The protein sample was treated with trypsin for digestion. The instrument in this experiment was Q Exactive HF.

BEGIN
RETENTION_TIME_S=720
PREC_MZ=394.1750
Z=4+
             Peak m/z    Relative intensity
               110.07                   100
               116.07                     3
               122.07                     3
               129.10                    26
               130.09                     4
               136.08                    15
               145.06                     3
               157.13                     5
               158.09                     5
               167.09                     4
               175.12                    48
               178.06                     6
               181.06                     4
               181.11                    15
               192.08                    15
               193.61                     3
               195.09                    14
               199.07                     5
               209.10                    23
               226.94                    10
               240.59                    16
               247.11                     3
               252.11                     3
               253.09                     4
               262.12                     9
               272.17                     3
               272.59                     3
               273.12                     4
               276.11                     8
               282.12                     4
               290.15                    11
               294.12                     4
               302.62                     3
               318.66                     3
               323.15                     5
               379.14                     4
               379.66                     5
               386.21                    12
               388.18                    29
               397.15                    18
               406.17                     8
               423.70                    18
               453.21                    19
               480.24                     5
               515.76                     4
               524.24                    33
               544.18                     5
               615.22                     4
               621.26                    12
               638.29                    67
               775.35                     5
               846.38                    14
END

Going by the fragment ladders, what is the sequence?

The precursor at m/z 394.1750, charge 4+, has a neutral mass of 1572.671 Da.

y fragments, read from the C-terminus, starting with one water and one proton (19.018):
y1 175.12: +156.10 = R
y2 290.15: +115.03 = D
y3 453.21: +163.06 = Y
y4 524.24: +71.03 = A
y5 638.29: +114.05 = N
y6 775.35: +137.06 = H
y7 846.38: +71.03 = A
From the end of the y ladder to the whole peptide (MH+): 727.30 = residues left unassigned

b ions in order from the N-terminus, measured from a proton (1.007):
b? 282.12: +281.11 = residues left unassigned
b? 397.15: +115.03 = D
b? 544.18: +147.03 = M(+15.99)
b? 615.22: +71.04 = A

From b 615.22, y 846.38 and the neutral mass: 113.09 = L/I

Sequence with mass gaps: (281.11 Da)DM[Oxidation]ALAHNAYDR. Read L as L or I.

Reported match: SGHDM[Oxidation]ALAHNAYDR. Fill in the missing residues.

- SGH: calculated 281.112, observed 281.11
Calculated mass 1572.674 Da; observed 1572.671 Da.

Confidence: 0.99
Matched peaks:
- H immonium, 110.07
- Y immonium, 136.08
- y1-NH3, 158.09
- int GH-CO, 167.09
- y1, 175.12
- int AH-CO, 181.11
- int GH, 195.09
- int AH, 209.10
- int HN, 252.11
- int HD, 253.09
- b5++, 272.59
- y2-NH3, 273.12
- b3, 282.12
- y2, 290.15
- int AHN, 323.15
- b4-H2O, 379.14
- y6-NH3++, 379.66
- y6++, 388.18
- b4, 397.15
- y7++, 423.70
- y3, 453.21
- y8++, 480.24
- y9++, 515.76
- y4, 524.24
- b5, 544.18
- b6, 615.22
- y5-NH3, 621.26
- y5, 638.29
- y6, 775.35
- y7, 846.38